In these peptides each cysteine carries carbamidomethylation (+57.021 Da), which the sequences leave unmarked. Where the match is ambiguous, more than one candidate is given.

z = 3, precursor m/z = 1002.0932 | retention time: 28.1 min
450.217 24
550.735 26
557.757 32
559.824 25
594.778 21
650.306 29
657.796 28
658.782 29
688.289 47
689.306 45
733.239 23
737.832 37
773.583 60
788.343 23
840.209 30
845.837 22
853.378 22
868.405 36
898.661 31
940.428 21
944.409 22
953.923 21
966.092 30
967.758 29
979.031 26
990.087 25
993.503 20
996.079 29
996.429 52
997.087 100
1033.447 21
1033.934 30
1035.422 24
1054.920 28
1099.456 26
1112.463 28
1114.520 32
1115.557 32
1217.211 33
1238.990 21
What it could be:
1. LREECPLDTSLCTDTNCASQ(deam)STTSTR: medium
Annotated peaks:
* 996.43 = y18(2+)
* 737.83 = b12(2+)
* 868.41 = y8
* 557.76 = b9(2+)
* 1114.52 = b9
* 996.08 = precursor-H2O(3+)
* 1112.46 = b19(2+)
* 657.80 = y12(2+)
* 1099.46 = y10
* 944.41 = b16-H2O(2+)
* 845.84 = y15(2+)
* 1033.45 = b17(2+)
* 1238.99 = y22(2+)

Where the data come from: Proteolysis: trypsin. The instrument used was timsTOF Pro.